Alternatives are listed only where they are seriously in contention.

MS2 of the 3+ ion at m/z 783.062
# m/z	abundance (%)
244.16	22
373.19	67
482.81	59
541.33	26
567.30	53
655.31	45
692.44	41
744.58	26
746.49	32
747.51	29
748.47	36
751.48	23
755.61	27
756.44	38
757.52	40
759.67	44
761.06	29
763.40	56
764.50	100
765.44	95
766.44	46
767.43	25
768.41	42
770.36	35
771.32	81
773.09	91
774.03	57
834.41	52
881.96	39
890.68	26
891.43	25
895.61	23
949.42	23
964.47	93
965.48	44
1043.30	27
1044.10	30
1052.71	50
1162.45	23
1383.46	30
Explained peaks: 244.16 is y2, 373.19 is y3, 482.81 is y9++, 541.33 is y5, 567.30 is b5, 655.31 is y6, 692.44 is b13++, 757.52 is y14++, 763.40 is b7, 768.41 is y7, 834.41 is b8, 890.68 is y17++, 949.42 is b9, 964.47 is y9, 965.48 is y9 13C, 1052.71 is b20++
Match: PVLEQPVADGEM(ox)TPVINPAEPK (85%)
PTMs: oxidation on M12
Molecular formula: C103H167N25O35S
Bond coverage: 10 of 21
Measured neutral mass: 2346.164 Da
Residues whose order the peaks leave open: P1-Q5, P6-V7, G10-T13, P14-V15, P18-A19, P21-K22

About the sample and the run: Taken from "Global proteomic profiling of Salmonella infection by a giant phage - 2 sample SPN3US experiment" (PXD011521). Protease: trypsin. Mass spectrometer: LTQ Orbitrap Velos. Fragment tolerance: 0.5 m/z.